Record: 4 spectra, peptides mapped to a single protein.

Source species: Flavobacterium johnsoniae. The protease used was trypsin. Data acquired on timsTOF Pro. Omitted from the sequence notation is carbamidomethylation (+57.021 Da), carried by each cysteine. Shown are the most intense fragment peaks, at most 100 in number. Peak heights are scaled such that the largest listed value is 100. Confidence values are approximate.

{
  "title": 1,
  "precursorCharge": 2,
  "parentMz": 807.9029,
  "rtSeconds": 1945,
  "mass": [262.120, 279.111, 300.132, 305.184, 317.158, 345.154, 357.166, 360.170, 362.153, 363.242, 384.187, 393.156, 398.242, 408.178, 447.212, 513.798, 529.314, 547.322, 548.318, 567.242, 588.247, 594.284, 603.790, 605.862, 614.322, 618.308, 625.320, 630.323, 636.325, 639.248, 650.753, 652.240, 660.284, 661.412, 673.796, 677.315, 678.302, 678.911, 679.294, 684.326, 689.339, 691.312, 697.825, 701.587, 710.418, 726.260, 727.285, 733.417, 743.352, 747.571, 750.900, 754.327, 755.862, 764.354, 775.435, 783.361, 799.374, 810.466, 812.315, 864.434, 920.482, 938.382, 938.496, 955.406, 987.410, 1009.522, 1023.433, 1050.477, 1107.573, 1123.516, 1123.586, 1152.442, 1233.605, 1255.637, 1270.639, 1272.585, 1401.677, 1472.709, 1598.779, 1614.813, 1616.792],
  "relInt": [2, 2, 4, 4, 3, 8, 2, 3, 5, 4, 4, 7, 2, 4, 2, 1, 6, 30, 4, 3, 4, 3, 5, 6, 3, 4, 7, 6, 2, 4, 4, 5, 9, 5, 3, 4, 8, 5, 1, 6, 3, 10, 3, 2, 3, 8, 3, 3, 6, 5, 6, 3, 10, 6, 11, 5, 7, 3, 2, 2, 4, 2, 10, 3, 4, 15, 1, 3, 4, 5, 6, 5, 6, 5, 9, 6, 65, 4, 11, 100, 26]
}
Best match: NVMFNAYDIANKSK
How sure: very strong, 99%
Other contenders: n/a
What each peak is: 317.158 a3, 345.154 b3, 529.314 y5-H2O, 547.322 y5, 660.284 b6-NH3, 677.315 b6, 775.435 y7, 799.374 parent-NH3^2, 920.482 y8-H2O, 938.382 b8-NH3, 938.496 y8, 955.406 b8, 1009.522 y9, 1050.477 b9-H2O, 1123.586 y10, 1270.639 y11, 1401.677 y12

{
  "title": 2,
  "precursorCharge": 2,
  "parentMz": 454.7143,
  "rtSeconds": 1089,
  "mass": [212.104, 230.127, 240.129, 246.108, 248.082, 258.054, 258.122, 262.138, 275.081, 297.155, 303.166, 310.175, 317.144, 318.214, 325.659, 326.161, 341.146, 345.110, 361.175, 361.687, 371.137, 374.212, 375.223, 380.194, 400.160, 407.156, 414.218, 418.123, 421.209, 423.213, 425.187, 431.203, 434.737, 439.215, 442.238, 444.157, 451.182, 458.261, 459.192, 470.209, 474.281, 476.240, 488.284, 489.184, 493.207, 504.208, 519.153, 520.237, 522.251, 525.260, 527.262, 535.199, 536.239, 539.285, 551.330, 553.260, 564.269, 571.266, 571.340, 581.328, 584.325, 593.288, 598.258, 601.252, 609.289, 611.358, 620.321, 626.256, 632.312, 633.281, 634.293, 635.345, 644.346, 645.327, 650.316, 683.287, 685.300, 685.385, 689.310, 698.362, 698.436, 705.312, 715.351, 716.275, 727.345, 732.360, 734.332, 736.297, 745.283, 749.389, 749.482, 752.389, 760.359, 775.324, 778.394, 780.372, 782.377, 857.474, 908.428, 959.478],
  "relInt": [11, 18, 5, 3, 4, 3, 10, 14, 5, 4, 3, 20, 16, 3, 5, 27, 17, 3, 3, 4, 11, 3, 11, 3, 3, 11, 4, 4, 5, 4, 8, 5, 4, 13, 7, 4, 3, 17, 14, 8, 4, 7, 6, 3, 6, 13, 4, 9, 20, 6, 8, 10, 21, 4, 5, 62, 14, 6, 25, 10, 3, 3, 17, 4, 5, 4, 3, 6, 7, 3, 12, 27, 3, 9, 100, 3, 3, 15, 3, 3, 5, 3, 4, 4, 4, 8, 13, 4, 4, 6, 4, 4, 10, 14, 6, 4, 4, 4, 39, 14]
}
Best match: (-17.03)-QFPNEYK
How sure: strong, 90%
Other contenders: n/a
What each peak is: 310.175 y2, 317.144 y5-NH3^2, 325.659 y5^2, 341.146 int. PNE, 407.156 int. NEY, 421.209 y3-H2O, 439.215 y3, 470.209 b4, 504.208 int. PNEY, 536.239 y4-NH3, 553.260 y4, 632.312 y5-H2O, 633.281 y5-NH3, 650.316 y5, 745.283 b6-NH3

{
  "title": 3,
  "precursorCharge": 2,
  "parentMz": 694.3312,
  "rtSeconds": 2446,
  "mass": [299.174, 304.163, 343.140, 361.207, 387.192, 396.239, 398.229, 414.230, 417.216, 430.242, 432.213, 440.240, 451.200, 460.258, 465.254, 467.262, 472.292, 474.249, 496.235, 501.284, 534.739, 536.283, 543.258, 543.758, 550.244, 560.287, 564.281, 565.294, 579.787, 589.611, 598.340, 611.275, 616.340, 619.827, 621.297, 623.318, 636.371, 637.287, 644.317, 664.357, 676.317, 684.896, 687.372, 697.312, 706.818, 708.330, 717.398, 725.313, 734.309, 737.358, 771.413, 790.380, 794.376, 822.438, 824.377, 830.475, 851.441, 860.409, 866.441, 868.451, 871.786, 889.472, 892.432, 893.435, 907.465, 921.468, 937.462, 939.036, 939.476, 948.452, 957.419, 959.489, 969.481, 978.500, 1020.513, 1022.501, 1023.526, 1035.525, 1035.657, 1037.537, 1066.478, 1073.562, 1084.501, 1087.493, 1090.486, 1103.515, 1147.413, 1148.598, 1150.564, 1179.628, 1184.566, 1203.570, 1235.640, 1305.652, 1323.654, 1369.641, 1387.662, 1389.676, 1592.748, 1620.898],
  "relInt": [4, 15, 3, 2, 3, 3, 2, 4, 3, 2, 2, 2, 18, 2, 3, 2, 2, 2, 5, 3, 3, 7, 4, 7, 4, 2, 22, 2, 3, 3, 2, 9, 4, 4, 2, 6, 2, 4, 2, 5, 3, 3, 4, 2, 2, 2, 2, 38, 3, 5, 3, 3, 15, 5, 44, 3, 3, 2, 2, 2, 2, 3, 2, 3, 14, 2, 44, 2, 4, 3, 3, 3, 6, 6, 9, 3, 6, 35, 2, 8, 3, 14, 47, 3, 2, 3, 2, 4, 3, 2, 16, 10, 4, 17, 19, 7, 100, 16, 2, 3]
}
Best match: FGVM(+15.99)LVNDDSFK
How sure: very strong, 99%
Other contenders: n/a
What each peak is: 304.163 b3, 417.216 int. GVM(+15.99)L, 451.200 b4, 496.235 y4, 564.281 b5, 611.275 y5, 725.313 y6, 824.377 y7, 892.432 b8, 937.462 y8, 1066.478 y9-H2O, 1084.501 y9, 1387.662 parent

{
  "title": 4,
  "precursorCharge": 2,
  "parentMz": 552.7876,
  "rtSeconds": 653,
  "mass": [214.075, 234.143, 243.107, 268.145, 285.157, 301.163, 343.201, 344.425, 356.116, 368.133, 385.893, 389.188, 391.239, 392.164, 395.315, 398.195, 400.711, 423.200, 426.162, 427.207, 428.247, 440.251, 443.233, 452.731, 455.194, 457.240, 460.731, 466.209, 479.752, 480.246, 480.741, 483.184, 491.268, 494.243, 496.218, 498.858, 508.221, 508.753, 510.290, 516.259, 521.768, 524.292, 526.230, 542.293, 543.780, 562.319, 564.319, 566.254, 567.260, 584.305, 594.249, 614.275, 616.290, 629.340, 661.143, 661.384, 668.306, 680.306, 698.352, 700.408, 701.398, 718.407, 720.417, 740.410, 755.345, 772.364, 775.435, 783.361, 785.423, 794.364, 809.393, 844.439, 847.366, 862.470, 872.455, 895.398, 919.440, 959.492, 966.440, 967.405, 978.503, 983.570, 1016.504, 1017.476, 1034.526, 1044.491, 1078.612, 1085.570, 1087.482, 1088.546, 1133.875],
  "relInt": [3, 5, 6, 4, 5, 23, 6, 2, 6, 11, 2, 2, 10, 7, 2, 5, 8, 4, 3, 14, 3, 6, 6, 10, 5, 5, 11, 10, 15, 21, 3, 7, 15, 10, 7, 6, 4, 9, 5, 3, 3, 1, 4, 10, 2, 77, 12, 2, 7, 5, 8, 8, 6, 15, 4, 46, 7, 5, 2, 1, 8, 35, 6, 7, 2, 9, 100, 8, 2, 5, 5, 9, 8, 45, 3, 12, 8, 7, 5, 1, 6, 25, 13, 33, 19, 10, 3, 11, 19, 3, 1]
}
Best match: AGNSGGVATGVSK
How sure: very strong, 99%
Other contenders: n/a
What each peak is: 234.143 y2, 243.107 b3, 285.157 int. GGVA, 479.752 y11-H2O^2, 480.246 y11-NH3^2, 508.753 y12-NH3^2, 526.230 b7-NH3, 543.780 parent-H2O^2, 562.319 y6, 661.384 y7, 700.408 y8-H2O, 718.407 y8, 755.345 b10-NH3, 772.364 b10, 775.435 y9, 844.439 y10-H2O, 862.470 y10, 959.492 y11-NH3, 1016.504 y12-NH3

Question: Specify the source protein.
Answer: Susd and RagB outer membrane lipoprotein (SAMN05444388_10227, A0A1M5IBB6).

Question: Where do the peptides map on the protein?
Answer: NVMFNAYDIANKSK (114-127), FGVMLVNDDSFK (252-263), QFPNEYK (310-316), AGNSGGVATGVSK (494-506).

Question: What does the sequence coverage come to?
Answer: They cover 9% of the protein, 46 of its 526 residues.